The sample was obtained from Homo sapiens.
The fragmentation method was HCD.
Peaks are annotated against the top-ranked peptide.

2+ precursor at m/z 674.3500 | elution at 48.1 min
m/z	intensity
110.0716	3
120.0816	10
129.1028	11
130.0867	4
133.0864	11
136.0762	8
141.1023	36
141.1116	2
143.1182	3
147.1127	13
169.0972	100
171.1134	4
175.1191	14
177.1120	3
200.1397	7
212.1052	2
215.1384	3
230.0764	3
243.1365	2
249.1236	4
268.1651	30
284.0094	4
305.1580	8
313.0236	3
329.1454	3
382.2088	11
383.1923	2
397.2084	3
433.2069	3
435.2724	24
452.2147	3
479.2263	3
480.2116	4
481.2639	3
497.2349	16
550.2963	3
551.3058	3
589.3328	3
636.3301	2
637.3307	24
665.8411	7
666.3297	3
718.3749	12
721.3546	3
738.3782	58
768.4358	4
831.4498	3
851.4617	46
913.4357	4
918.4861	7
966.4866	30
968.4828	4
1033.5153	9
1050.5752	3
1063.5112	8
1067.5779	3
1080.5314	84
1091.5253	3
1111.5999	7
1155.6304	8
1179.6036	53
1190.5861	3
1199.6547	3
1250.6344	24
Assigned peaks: [(175.1191, "y1"), (435.2724, "y3"), (550.2963, "y4"), (637.3307, "y5"), (738.3782, "y6"), (851.4617, "y7"), (966.4866, "y8"), (1080.5314, "y9"), (1179.6036, "y10"), (1250.6344, "y11"), (169.0972, "b2"), (268.1651, "b3"), (382.2088, "b4"), (497.2349, "b5"), (305.1580, "y2-NH3"), (721.3546, "y6-NH3"), (1063.5112, "y9-NH3"), (479.2263, "b5-H2O"), (480.2116, "b5-NH3"), (141.1023, "a2"), (665.8411, "precursor-NH3²⁺"), (143.1182, "int. AV-CO"), (171.1134, "int. AV"), (215.1384, "int. LT"), (230.0764, "int. ND"), (329.1454, "int. VND"), (120.0816, "imm. F")]
Candidates:
  PAVNDLTSDLFR, 0.99
Precursor error: +1.8 ppm; Backbone bonds with an ion: 10 of 11; Protein match: HAUS augmin-like complex subunit 1 (HAUS1, Q96CS2); Protein positions: 117-128